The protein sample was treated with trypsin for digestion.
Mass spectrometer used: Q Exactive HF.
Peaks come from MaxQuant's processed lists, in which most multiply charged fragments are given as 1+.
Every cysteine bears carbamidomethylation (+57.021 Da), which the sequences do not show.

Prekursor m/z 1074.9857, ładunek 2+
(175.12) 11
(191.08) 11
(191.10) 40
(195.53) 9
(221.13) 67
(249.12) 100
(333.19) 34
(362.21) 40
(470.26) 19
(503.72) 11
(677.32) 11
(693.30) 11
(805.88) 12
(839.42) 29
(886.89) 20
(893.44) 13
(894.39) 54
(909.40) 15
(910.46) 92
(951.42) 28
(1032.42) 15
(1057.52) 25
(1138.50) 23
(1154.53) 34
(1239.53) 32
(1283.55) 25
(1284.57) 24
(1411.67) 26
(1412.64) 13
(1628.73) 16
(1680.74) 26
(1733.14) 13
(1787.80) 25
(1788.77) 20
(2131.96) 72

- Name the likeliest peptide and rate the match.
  {"TFICSEKEEDAGPTNHWK": 0.99}

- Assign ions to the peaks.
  {"a2": 221.13, "b2": 249.12, "y2": 333.19, "b3": 362.21, "y3": 470.26, "y7": 839.42, "y8-NH3": 893.44, "y15++": 894.39, "y8": 910.46, "y10": 1154.53, "b10": 1239.53, "y11": 1283.55, "y12": 1411.67, "y15": 1787.80}

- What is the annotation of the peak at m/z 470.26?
  At m/z 470.26 the ion is y3, which denotes the last 3 residues (HWK), charge 1+.

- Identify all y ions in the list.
  y2, y3, y7, y8, y10, y11, y12 and y15.

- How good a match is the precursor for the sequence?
  The theoretical value, m/z 1074.9864, yields a relative error of -0.6 ppm.

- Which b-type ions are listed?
  b2, b3 and b10.